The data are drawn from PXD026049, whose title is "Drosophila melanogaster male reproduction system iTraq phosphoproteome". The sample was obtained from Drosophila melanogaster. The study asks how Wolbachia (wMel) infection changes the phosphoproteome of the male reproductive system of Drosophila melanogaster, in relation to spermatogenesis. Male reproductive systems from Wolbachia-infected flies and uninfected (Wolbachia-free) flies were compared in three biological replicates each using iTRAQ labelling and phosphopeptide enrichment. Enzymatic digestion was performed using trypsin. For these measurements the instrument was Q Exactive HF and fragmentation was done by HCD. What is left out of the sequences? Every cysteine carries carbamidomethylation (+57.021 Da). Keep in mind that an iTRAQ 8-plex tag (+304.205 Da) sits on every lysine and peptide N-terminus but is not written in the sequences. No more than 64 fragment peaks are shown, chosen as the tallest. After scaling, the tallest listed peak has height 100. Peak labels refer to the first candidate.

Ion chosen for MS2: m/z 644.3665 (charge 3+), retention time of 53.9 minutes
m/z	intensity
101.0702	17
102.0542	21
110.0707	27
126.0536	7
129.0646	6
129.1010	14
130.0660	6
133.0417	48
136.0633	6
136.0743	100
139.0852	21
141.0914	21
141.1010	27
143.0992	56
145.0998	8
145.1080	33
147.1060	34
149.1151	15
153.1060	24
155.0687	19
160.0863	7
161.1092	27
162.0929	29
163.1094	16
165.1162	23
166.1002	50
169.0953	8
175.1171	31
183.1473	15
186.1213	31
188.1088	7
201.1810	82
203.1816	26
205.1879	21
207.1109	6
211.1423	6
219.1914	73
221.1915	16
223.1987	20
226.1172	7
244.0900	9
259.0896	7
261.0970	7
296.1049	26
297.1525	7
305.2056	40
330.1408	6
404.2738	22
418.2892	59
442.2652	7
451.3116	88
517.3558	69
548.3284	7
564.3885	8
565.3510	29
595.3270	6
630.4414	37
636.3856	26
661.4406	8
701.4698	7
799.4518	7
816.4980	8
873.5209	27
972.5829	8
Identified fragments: 133.0417 [imm(C(cam))] | 136.0743 [imm(Y)] | 244.0900 [internal ADG] | 305.2056 [whole tag] | 418.2892 [b1] | 451.3116 [y1] | 517.3558 [b2] | 548.3284 [y2-NH3] | 565.3510 [y2] | 630.4414 [b3] | 636.3856 [y3] | 701.4698 [b4] | 799.4518 [y4] | 816.4980 [b5] | 873.5209 [b6] | 972.5829 [b7]
Sequence: LVLADGVCYANK
P(correct): 0.99
Modified residues: only the fixed ones
Formula: C72[13C]14H143N21[15N]2O24S
Error: -1.6 ppm
Share of listed intensity explained: 37%
Source protein: Granny smith, isoform F (grsm, A0A0C4FEI8)
Location: 488-499
Species: Drosophila melanogaster
Residues the ladder does not order: none